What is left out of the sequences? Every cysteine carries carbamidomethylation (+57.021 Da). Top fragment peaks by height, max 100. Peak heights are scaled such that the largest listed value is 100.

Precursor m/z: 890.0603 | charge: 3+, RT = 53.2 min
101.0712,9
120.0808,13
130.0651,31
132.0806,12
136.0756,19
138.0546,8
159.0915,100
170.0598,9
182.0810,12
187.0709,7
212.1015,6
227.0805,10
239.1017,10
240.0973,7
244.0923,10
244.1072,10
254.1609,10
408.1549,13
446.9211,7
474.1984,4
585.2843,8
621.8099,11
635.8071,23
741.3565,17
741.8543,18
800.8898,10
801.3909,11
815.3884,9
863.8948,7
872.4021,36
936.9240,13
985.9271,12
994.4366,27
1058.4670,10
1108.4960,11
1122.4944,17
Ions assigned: Imm-W at 159.0915, b15^2 at 872.4021, b17^2 at 994.4366, b11^2 at 635.8071, Imm-Y at 136.0756, b13^2+i at 741.8543, b19^2 at 1122.4944, b13^2 at 741.3565, b16^2 at 936.9240, Imm-F at 120.0808, y1 at 182.0810, b17-NH3^2 at 985.9271, b2 at 254.1609, y2 at 239.1017, b18^2 at 1058.4670, internal-WG at 244.1072, internal-DQ at 244.0923, Imm-Q at 101.0712, b10^2 at 585.2843, b15-NH3^2 at 863.8948, internal-PN at 212.1015, internal-PNFD at 474.1984
Call: RPGSRPWCATTPNFDEDQQWGY
Assignment confidence: 0.99
Molecular formula: C117H162N34O37S
Intensity explained: 71%
Bond coverage: 11 of 21
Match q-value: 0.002
Taxon: Mus musculus
Termini: one end was not made by the enzyme

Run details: Species of origin: Mus musculus. Proteolysis was carried out with trypsin. Instrument: Q Exactive.